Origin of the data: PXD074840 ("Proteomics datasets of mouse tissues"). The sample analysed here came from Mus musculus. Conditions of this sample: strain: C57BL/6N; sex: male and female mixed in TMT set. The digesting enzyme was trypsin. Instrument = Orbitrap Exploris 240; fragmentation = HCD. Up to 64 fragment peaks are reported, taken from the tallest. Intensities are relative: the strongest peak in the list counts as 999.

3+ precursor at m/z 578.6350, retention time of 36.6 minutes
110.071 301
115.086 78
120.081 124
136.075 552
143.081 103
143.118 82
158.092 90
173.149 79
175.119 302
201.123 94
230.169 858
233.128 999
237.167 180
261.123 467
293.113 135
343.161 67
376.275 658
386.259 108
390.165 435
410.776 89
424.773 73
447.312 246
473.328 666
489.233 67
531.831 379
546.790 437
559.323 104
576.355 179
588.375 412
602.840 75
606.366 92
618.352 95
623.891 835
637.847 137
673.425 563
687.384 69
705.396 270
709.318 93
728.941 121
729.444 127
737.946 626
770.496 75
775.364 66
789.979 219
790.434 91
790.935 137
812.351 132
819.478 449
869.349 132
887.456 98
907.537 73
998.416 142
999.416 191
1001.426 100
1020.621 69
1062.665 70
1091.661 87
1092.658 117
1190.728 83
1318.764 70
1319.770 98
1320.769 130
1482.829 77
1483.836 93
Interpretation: AAAEVNQEYGLDPK[+229.1629]
Confidence in the match: 0.55
Other contenders: n/a
Peak labels:
110.071 301 unassigned
115.086 78 a2
120.081 124 unassigned
136.075 552 Y immonium
143.081 103 b2
143.118 82 unassigned
158.092 90 unassigned
173.149 79 unassigned
175.119 302 unassigned
201.123 94 unassigned
230.169 858 whole tag
233.128 999 unassigned
237.167 180 y2^2
261.123 467 unassigned
293.113 135 unassigned
343.161 67 b4
376.275 658 y1
386.259 108 unassigned
390.165 435 unassigned
410.776 89 unassigned
424.773 73 unassigned
447.312 246 unassigned
473.328 666 y2
489.233 67 unassigned
531.831 379 unassigned
546.790 437 unassigned
559.323 104 unassigned
576.355 179 unassigned
588.375 412 unassigned
602.840 75 unassigned
606.366 92 unassigned
618.352 95 unassigned
623.891 835 unassigned
637.847 137 unassigned
673.425 563 unassigned
687.384 69 unassigned
705.396 270 unassigned
709.318 93 unassigned
728.941 121 unassigned
729.444 127 unassigned
737.946 626 unassigned
770.496 75 unassigned
775.364 66 unassigned
789.979 219 unassigned
790.434 91 unassigned
790.935 137 unassigned
812.351 132 unassigned
819.478 449 unassigned
869.349 132 unassigned
887.456 98 unassigned
907.537 73 unassigned
998.416 142 unassigned
999.416 191 unassigned
1001.426 100 unassigned
1020.621 69 unassigned
1062.665 70 unassigned
1091.661 87 unassigned
1092.658 117 unassigned
1190.728 83 unassigned
1318.764 70 unassigned
1319.770 98 unassigned
1320.769 130 unassigned
1482.829 77 unassigned
1483.836 93 unassigned